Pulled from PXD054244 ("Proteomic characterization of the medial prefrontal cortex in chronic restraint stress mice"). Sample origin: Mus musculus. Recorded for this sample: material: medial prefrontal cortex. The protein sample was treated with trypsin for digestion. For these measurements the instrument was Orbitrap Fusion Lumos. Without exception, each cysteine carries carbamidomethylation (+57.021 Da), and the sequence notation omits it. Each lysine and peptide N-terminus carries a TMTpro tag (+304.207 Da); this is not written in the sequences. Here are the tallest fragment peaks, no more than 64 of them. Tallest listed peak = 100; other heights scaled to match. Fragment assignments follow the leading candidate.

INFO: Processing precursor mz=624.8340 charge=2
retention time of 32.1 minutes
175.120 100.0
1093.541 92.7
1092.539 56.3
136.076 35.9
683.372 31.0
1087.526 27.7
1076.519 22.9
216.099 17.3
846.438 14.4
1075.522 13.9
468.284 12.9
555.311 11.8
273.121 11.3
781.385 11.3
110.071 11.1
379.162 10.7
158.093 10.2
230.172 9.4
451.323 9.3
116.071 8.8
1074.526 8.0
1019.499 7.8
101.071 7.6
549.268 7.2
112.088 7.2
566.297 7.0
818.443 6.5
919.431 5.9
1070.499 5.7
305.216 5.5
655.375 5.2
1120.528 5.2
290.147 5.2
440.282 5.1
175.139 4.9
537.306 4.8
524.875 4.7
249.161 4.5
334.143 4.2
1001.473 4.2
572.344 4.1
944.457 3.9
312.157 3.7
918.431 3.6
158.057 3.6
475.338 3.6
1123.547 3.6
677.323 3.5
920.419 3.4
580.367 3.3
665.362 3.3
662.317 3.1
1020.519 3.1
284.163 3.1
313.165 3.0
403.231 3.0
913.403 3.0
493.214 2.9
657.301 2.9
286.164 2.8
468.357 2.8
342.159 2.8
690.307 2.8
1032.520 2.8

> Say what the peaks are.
{"101.071": "imm. Q", "112.088": "imm. R-NH3", "136.076": "imm. Y", "158.093": "y1-NH3", "175.120": "y1", "216.099": "int. SQ", "273.121": "y2-NH3", "290.147": "y2", "305.216": "cleaved tag", "379.162": "int. SQY", "403.231": "y3", "440.282": "a1", "468.284": "b1", "537.306": "b2-H2O", "549.268": "y4-NH3", "555.311": "b2", "566.297": "y4", "655.375": "a3", "665.362": "b3-H2O", "677.323": "y5-NH3", "683.372": "b3", "781.385": "y6", "818.443": "a4", "846.438": "b4"}

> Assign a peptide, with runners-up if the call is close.
YSQYLDR
Estimated confidence: almost certain
Lower-ranked matches: none found

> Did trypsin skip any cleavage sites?
The peptide contains none.

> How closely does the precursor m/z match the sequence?
Computed m/z 624.8308, giving +5.1 ppm error.